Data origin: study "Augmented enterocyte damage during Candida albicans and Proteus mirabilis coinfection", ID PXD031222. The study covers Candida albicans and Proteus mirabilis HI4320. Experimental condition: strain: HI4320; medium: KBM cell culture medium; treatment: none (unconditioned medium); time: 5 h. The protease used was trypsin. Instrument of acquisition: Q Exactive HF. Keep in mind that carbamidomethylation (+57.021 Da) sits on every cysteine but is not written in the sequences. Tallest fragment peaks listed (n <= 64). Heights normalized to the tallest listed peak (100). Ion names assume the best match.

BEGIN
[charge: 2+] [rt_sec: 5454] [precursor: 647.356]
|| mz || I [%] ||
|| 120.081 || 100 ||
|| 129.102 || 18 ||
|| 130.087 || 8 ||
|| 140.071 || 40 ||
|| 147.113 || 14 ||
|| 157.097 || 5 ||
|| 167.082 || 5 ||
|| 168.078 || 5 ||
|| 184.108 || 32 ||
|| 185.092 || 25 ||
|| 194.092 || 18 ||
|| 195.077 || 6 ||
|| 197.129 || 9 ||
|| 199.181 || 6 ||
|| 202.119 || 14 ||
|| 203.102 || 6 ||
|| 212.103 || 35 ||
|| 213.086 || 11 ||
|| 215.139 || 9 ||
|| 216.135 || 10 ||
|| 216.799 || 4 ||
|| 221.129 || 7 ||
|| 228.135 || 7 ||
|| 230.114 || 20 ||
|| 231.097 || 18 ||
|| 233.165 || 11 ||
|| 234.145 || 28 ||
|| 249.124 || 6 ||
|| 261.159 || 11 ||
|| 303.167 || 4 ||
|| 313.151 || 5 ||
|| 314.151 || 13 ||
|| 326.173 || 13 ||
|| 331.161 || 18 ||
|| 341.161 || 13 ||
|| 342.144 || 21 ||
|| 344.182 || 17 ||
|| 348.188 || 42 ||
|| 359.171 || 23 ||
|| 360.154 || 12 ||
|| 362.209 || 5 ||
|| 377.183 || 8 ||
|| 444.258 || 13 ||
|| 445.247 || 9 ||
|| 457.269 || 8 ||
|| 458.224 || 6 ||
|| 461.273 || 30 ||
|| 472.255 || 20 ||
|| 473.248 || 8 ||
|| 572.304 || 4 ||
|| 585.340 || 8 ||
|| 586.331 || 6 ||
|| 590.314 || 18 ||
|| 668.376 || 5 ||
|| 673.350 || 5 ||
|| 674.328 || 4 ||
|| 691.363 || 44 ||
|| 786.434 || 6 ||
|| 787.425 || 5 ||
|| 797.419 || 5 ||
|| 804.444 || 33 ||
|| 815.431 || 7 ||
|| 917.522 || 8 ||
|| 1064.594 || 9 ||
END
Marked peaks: 120.081 is imm F, 129.102 is y1-H2O, 130.087 is y1-NH3, 147.113 is y1, 197.129 is internal LT-H2O, 202.119 is a2, 203.102 is internal TE-CO, 212.103 is b2-H2O, 213.086 is b2-NH3, 215.139 is internal LT, 216.135 is y2-H2O, 221.129 is internal TF-CO, 228.135 is internal LN, 230.114 is b2, 231.097 is internal TE, 233.165 is internal FL-CO, 234.145 is y2, 249.124 is internal TF, 261.159 is internal FL, 326.173 is internal LTE-H2O, 331.161 is y3-NH3, 344.182 is internal LTE, 348.188 is y3, 359.171 is b3-H2O, 360.154 is b3-NH3, 362.209 is internal TFL, 377.183 is b3, 457.269 is internal LLTE, 458.224 is internal TELN, 461.273 is y4, 472.255 is b4-H2O, 572.304 is y5-H2O, 585.340 is b5-H2O, 586.331 is b5-NH3, 590.314 is y5, 673.350 is y6-H2O, 674.328 is y6-NH3, 691.363 is y6, 786.434 is y7-H2O, 787.425 is y7-NH3, 804.444 is y7, 815.431 is b7-H2O, 917.522 is y8, 1064.594 is y9
Suggested sequence: QTFLLTELNSK (0.99)
Modified residues: none
Calculated monoisotopic mass: 1292.6976 Da
Matched intensity: 74%
Bond coverage: 9 of 10
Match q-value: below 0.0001
Species: Proteus mirabilis
Precursor neutral mass: 1292.697 Da
Order not fixed by the main ion series: Q1-T2